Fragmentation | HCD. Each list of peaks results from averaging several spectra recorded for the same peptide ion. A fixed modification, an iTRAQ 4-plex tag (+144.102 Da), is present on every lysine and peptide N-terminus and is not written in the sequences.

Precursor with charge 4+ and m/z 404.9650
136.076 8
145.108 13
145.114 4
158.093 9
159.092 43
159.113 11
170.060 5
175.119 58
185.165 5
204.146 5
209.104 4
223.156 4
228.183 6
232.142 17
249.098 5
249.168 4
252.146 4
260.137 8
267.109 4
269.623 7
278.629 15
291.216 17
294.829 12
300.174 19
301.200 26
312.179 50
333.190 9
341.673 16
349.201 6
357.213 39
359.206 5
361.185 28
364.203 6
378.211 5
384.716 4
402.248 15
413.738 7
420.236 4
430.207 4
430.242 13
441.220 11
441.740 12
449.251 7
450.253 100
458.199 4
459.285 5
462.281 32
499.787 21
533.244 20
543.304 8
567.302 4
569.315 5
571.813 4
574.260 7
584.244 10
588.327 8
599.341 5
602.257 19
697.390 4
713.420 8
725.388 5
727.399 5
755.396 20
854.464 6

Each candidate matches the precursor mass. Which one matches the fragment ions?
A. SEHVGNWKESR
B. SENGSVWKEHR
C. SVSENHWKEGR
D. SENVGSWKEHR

Candidate B. Matched fragment ions of the b and y series: 3 for A, 11 for B, 3 for C and 9 for D.

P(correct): 99%
Ion assignments:
450.253 y5^2+
175.119 y1
312.179 y2
159.092 Imm-W
357.213 y4^2+
361.185 b2
499.787 y6^2+
602.257 b5-NH3
232.142 b1
402.248 internal KE
145.108 whole tag
441.740 y5-NH3^2+
441.220 y3
333.190 a2
158.093 y1-NH3
713.420 y4
543.304 y7^2+
588.327 internal WKE
725.388 internal WKEH
204.146 a1
249.098 internal EH-H2O
459.285 internal WK
267.109 internal EH
571.813 y8^2+
430.207 internal GSVW
458.199 b3-NH3